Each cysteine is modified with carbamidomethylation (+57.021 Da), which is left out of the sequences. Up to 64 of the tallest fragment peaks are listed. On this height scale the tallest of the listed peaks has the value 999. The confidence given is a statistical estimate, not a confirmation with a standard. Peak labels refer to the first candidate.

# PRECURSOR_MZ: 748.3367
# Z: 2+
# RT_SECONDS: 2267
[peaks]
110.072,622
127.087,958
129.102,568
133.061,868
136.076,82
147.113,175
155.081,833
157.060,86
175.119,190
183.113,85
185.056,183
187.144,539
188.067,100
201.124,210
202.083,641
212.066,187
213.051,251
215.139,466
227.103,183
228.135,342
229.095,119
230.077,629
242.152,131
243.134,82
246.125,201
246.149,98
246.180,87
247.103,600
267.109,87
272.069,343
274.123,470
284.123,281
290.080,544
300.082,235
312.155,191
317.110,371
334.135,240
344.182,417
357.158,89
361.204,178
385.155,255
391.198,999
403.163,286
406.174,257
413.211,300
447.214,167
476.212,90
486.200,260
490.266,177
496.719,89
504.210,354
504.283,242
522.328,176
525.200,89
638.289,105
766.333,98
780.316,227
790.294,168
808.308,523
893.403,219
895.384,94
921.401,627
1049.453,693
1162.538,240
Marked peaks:
133.06  y1 +N
247.10  y2 +N
334.14  y3 +S
447.21  y4 +L
413.21  y7 2+ +HIQ
155.08  b2 +GP
284.12  b3 +E
808.31  b7
921.40  b8 +I
1049.45  b9 +Q
1162.54  b10 +L
229.10  y2-H2O
230.08  y2-NH3
317.11  y3-NH3
790.29  b7-H2O
127.09  a2
780.32  a7
893.40  a8
183.11  int. LS-H2O
201.12  int. LS
202.08  int. SN
227.10  int. PE
242.15  int. IQ
267.11  int. EH
110.07  imm(H)
Match: GPEEEEHIQLSNN (confident)
PTMs: none | Elemental formula: C61H94N18O26 | Bond coverage: 9 of 12 | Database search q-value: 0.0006 | Source protein: Cytochrome b561 domain-containing protein (DPMN_063238, A0A9D4CA48) | Residues: 239-251 | Taxon: Dreissena polymorpha | Measured neutral mass: 1494.659 Da | Order not fixed by the main ion series: G1-P2

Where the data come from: The sample was obtained from Dreissena polymorpha. Digested with trypsin. Mass spectrometer: Q Exactive HF.